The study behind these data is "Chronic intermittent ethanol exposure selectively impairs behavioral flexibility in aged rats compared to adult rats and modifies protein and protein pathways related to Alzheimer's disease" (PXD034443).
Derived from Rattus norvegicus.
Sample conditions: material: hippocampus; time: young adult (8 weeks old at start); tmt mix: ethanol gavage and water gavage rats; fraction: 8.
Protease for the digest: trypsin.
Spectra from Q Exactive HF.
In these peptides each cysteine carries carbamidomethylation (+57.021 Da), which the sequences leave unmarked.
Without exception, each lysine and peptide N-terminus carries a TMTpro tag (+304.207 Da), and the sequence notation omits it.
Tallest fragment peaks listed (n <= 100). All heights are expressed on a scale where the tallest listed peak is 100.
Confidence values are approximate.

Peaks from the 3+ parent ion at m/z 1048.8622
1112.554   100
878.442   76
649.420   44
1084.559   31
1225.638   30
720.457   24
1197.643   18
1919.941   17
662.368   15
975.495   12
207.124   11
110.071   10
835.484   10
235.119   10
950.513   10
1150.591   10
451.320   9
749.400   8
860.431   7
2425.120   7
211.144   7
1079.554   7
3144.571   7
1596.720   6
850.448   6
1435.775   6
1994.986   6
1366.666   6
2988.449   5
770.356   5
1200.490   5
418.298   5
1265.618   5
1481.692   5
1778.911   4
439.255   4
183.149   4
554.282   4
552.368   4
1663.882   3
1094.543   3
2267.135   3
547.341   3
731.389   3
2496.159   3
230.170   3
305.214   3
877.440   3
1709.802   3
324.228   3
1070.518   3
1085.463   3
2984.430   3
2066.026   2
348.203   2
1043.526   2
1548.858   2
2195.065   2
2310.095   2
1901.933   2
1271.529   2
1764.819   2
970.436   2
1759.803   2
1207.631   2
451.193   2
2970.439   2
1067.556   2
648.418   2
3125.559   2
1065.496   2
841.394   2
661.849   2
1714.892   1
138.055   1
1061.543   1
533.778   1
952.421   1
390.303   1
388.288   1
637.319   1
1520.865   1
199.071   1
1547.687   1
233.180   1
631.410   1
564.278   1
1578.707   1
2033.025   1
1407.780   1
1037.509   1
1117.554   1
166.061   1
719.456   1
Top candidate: IEDSEPHIPLIDDTDAEDDAPTK
Reliability: 99%
Other candidates: n/a
Modifications: only the fixed ones | Molecular formula: C123[13C]14H216N28[15N]4O51 | Theoretical neutral mass: 3143.5643 Da | Intensity explained: 90% | Cleavages seen: 22 of 22 | Precursor neutral mass: 3143.565 Da | Order not shown by the fragments: none
Explained peaks:
110.071 → immonium H
183.149 → int. IP-CO
207.124 → int. PH-CO
211.144 → int. IP
235.119 → int. PH
305.214 → tag ion
324.228 → int. IPL
348.203 → int. PHI
390.303 → a1
418.298 → b1
439.255 → int. PLID
451.193 → int. SEPH
451.320 → y1
547.341 → b2
552.368 → y2
554.282 → int. PLIDD
631.410 → y3-H2O
649.420 → y3
661.849 → b9^2
662.368 → b3
720.457 → y4
731.389 → b4-H2O
749.400 → b4
835.484 → y5
850.448 → a5
860.431 → b5-H2O
878.442 → b5
950.513 → y6
975.495 → b6
1061.543 → y7-H2O
1079.554 → y7
1084.559 → a7
1094.543 → b7-H2O
1112.554 → b7
1150.591 → y8
1197.643 → a8
1207.631 → b8-H2O
1225.638 → b8
1265.618 → y9
1366.666 → y10
1407.780 → a10
1435.775 → b10
1481.692 → y11
1520.865 → a11
1548.858 → b11
1578.707 → y12-H2O
1596.720 → y12
1663.882 → b12
1709.802 → y13
1778.911 → b13
1901.933 → y15-H2O
1919.941 → y15
1994.986 → b15
2033.025 → y16
2066.026 → b16
2195.065 → b17
2267.135 → y18
2310.095 → b18
2425.120 → b19
2496.159 → b20
3144.571 → precursor